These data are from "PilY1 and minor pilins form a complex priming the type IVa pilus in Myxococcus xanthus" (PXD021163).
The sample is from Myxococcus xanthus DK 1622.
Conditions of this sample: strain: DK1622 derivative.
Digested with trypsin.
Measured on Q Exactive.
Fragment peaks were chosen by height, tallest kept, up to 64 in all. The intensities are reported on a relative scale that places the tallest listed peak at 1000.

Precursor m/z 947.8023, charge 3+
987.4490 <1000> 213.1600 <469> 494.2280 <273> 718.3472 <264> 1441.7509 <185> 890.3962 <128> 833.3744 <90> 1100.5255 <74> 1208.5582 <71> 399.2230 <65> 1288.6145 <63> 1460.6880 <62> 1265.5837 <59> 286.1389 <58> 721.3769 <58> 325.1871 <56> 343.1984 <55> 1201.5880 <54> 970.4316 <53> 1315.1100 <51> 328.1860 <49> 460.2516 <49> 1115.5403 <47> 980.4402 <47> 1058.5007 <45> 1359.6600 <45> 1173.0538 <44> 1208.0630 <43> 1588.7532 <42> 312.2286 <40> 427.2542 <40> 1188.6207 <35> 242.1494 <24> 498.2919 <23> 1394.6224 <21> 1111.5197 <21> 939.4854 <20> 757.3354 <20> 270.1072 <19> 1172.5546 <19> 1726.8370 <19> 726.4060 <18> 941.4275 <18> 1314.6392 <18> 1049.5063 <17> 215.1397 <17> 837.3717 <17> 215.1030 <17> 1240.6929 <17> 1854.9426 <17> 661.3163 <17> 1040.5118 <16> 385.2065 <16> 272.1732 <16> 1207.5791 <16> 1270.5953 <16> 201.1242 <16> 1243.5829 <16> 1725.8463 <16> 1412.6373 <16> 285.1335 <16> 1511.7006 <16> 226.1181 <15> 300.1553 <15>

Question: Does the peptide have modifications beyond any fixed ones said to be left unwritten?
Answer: Yes, report deamidation on N6.

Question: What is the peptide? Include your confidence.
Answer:
* VLVDAN[+0.9840]LGWFHQTASTLPGDGSNLGDR | highly likely

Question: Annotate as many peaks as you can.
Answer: 460.2516 y4, 718.3472 y7, 833.3744 y8, 890.3962 y9, 987.4490 y10, 494.2280 y10^2+, 1100.5255 y11, 1201.5880 y12, 1288.6145 y13, 1359.6600 y14, 1460.6880 y15, 1588.7532 y16, 1058.5007 y20^2+, 1172.5546 y22^2+, 1208.0630 y23^2+, 1265.5837 y24^2+, 1315.1100 y25^2+, 213.1600 b2, 312.2286 b3, 427.2542 b4, 498.2919 b5, 726.4060 b7, 1854.9426 b17, 970.4316 y10-NH3, 1270.5953 y13-H2O, 215.1030 int. VD, 215.1397 int. TL, 270.1072 int. PGD, 285.1335 int. FH, 286.1389 int. VDA, 300.1553 int. AN[+0.9840]L, 328.1860 int. LVD, 399.2230 int. LVDA, 1173.0538 y22^2+ iso1, 1208.5582 y23^2+ iso1

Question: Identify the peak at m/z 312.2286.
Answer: Ion b3 is the peak at m/z 312.2286: the first 3 residues (VLV), charge 1+.